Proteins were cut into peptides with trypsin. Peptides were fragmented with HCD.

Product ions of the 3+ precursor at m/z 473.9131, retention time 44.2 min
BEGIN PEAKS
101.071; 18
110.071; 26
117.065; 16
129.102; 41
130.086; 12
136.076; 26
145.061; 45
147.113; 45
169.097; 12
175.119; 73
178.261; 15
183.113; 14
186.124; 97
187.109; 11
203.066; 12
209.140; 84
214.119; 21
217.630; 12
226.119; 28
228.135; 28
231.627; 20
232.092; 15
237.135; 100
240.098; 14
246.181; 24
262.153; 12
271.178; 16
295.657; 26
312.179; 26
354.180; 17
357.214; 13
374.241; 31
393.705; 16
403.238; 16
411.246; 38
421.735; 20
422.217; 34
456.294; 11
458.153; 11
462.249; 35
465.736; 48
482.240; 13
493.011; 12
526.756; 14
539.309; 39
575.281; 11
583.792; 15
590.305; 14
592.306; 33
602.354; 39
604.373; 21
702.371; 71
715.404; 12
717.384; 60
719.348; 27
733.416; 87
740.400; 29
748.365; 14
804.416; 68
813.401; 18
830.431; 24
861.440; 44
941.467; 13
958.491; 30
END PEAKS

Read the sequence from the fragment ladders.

With m/z 473.9131 and charge 3+, the precursor has a neutral mass of 1418.717 Da.

y series, reading in from the C-terminus, initial value water plus a proton (19.018):
y1 175.119: +156.101 = R
y2 312.179: +137.060 = H
y3 411.246: +99.067 = V
y4 539.309: +128.063 = Q
y5 702.371: +163.062 = Y
y6 830.431: +128.060 = Q
y7 958.491: +128.060 = Q
MH+ exceeds the last y ion by 461.23, corresponding to an unassigned stretch

b series read N-terminus first; origin at a proton (1.007):
b2 237.135: +236.128 = possibly H + V (order not shown)
b4 462.249: +225.114 = possibly P + Q (order not shown)
b5 590.305: +128.056 = Q

These steps get as far as (236.128 Da)(225.114 Da)QQYQVHR, leaving the gaps open.

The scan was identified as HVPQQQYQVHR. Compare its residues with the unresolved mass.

Gap 236.128 -> HV (236.127)
Gap 225.114 -> PQ (225.111)
Peptide mass: 1418.717 Da (calculated).

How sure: very strong, 99%
Annotation:
101.071 → immonium Q
110.071 → immonium H
136.076 → immonium Y
175.119 → y1
209.140 → a2
231.627 → b4(2+)
237.135 → b2
295.657 → b5(2+)
312.179 → y2
354.180 → PQQ internal
411.246 → y3
462.249 → b4
482.240 → PQQQ internal
539.309 → y4
583.792 → y9-NH3(2+)
590.305 → b5
592.306 → y9(2+)
702.371 → y5
813.401 → y6-NH3
830.431 → y6
941.467 → y7-NH3
958.491 → y7